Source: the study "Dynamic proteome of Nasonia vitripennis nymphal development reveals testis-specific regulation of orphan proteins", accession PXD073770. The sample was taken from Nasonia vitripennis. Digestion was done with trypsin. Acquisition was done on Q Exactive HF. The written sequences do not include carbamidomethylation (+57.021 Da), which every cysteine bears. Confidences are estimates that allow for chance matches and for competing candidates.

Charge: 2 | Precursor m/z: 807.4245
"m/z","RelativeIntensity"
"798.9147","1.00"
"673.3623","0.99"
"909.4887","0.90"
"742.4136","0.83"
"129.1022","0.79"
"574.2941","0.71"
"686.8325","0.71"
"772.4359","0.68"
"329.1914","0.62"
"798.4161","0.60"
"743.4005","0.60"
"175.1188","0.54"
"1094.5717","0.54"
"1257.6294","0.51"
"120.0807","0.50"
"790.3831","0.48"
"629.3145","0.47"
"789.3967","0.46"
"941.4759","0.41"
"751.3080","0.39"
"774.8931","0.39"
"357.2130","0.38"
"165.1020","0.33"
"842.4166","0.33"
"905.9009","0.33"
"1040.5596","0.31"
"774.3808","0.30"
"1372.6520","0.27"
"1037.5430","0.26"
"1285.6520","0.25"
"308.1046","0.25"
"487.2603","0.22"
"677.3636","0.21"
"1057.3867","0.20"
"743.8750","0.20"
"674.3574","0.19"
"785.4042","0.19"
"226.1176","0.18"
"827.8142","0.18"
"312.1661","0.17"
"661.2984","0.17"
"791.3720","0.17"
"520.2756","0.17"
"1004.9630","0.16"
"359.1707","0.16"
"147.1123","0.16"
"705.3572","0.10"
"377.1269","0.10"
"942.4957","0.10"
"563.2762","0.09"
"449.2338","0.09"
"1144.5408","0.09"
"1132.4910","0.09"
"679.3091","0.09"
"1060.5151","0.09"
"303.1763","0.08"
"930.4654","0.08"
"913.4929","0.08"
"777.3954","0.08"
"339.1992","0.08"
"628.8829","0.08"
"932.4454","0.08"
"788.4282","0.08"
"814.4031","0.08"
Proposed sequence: KLDYGQHVVSGTPGR
Probability correct: 0.99
Modified residues: none
Monoisotopic mass: 1612.8322 Da
Error: +1.4 ppm
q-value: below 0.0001
Annotation:
798.9147  prec-NH3^2+
673.3623  y7
909.4887  y9
574.2941  y6
686.8325  y13^2+
772.4359  y8
329.1914  y3
798.4161  prec-H2O^2+
175.1188  y1
1094.5717  y11
1257.6294  y12
629.3145  y12^2+
941.4759  b8
357.2130  b3
842.4166  b7
1040.5596  b9
1372.6520  y13
1037.5430  y10
1285.6520  b12
487.2603  y5
677.3636  a6
312.1661  y3-NH3
520.2756  b4
705.3572  b6
913.4929  a8
339.1992  b3-H2O